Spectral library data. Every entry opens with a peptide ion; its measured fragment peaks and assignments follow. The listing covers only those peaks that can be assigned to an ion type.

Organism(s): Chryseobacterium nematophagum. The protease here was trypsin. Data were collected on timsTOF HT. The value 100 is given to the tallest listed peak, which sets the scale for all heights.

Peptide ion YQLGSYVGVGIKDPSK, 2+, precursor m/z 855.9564
292.126 4 b2
331.199 6 y3
377.220 1 a3
446.219 3 y4
532.239 2 b5-NH3
549.270 1 b5
710.397 4 y14^2
744.424 4 y7
811.394 2 b7
843.491 1 y8
846.946 1 precursor-H2O^2
900.512 9 y9
999.589 3 y10
1162.629 1 y11
1306.695 2 y13
1380.705 4 b13
1419.784 12 y14
1547.845 2 y15
1710.911 100 precursor
Chance of being right: 0.99

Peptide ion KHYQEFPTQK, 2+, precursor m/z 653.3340
266.164 1 b2
376.219 1 y3
429.224 3 b3
455.259 2 y4-H2O
473.274 9 y4
558.230 2 int. HYQE
580.279 3 b9^2
602.321 1 y5-H2O
620.343 6 y5
644.324 8 precursor-H2O^2
669.303 1 b5-NH3
686.327 3 b5
731.364 1 y6-H2O
749.385 3 y6
815.389 1 b6-H2O
816.373 1 b6-NH3
833.398 8 b6
860.414 3 y7-NH3
877.445 5 y7
1013.481 3 b8-H2O
1022.481 1 y8-H2O
1031.490 2 b8
1040.504 22 y8
1141.532 2 b9-H2O
1159.545 4 b9
1160.540 6 y9-NH3
1177.565 38 y9
1305.661 100 precursor
Chance of being right: 0.99

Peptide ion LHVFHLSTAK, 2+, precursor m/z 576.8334
251.152 43 b2
350.223 18 b3
406.230 6 y4
459.253 23 b8-H2O^2
485.253 11 int. FHLS
497.288 17 b4
519.310 9 y5
520.285 35 y9^2
567.829 9 precursor-H2O^2
568.325 15 precursor-NH3^2
606.350 12 a5
634.343 12 b5
656.369 11 y6
803.436 58 y7
816.452 6 b7-H2O
884.502 11 y8-H2O
902.511 100 y8
917.495 25 b8-H2O
Chance of being right: 0.99

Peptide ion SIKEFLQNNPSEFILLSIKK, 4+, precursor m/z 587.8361
458.262 24 b4
475.320 41 y4
480.763 14 b8^2
574.290 22 int. PSEFI
605.326 20 b5
628.881 23 y11-H2O^2
637.899 50 y11^2
685.342 10 b12-H2O^2
685.833 11 b12-NH3^2
686.406 21 y12-NH3^2
687.371 13 int. PSEFIL
701.491 100 y6
718.415 24 b6
743.434 9 y13-NH3^2
814.574 12 y7
846.476 10 b7
961.651 12 y8
1090.692 22 y9
1177.726 11 y10
Chance of being right: 0.99